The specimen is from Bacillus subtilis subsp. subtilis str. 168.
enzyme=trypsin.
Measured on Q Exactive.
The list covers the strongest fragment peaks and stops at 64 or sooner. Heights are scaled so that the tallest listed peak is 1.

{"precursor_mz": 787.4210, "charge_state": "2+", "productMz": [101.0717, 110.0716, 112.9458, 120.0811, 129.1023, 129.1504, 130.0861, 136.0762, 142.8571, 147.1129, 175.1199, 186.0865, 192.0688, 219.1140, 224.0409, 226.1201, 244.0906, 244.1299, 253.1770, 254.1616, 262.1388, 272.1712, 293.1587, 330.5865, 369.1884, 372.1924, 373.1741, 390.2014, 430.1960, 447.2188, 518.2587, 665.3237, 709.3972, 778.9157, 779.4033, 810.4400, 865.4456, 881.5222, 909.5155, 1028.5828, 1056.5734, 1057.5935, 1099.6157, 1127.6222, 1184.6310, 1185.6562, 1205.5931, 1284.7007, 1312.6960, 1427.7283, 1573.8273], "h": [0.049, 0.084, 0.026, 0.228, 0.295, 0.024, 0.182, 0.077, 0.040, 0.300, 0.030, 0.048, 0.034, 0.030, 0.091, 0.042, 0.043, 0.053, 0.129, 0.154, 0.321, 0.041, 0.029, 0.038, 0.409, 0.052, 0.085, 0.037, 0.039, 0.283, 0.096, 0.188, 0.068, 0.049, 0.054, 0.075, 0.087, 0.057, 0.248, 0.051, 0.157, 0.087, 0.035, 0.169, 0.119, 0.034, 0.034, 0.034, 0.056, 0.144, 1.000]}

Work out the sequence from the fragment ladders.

The neutral mass is 1572.827 Da for the 2+ precursor at m/z 787.4210.

y fragments, read from the C-terminus, starting with one water and one proton (19.018):
y1 147.1129: +128.0951 = K
y2 262.1388: +115.0259 = D
y3 390.2014: +128.0626 = Q
y4 447.2188: +57.0174 = G
y5 518.2587: +71.0399 = A
y6 665.3237: +147.0650 = F
y8 865.4456: +200.1219 = possibly L/I + S, or T + V
From the final y ion to the full peptide (MH+): 708.39 = a gap, not read here

Reading from the N-terminal end, the b series starts at a proton (1.007):
b2 254.1616: +253.1543 = possibly P + R
b3 369.1884: +115.0268 = D
b? 709.3972: +340.2088 = a gap, not read here
b? 810.4400: +101.0428 = T
b? 909.5155: +99.0755 = V
b? 1056.5734: +147.0579 = F
b? 1127.6222: +71.0488 = A
b? 1184.6310: +57.0088 = G
b? 1312.6960: +128.0650 = Q
b? 1427.7283: +115.0323 = D
Interval from the last b ion to the full peptide (MH+ less H2O): 128.10 = K

Reading, N- to C-terminus: {253.1543}D{340.2088}TVFAGQDK (unresolved stretches are given as masses).

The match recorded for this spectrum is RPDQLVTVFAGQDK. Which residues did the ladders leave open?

- RP: calculated 253.154, observed 253.1543
- QLV: calculated 340.211, observed 340.2088
The peptide's calculated mass is 1572.826 Da.

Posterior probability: 99%
Annotation: imm(Q) 101.0717 | imm(F) 120.0811 | y1-H2O+ 129.1023 | y1-NH3+ 130.0861 | y1+ 147.1129 | GQ internal 186.0865 | FA internal 219.1140 | DQ internal 244.0906 | y2-H2O+ 244.1299 | b2+ 254.1616 | y2+ 262.1388 | b3+ 369.1884 | y3-H2O+ 372.1924 | y3-NH3+ 373.1741 | y3+ 390.2014 | y4-NH3+ 430.1960 | y4+ 447.2188 | y5+ 518.2587 | y6+ 665.3237 | b6+ 709.3972 | p-NH3++ 778.9157 | b7+ 810.4400 | y8+ 865.4456 | a8+ 881.5222 | b8+ 909.5155 | a9+ 1028.5828 | b9+ 1056.5734 | b10+ 1127.6222 | b11+ 1184.6310 | a12+ 1284.7007 | b12+ 1312.6960 | b13+ 1427.7283 | p+ 1573.8273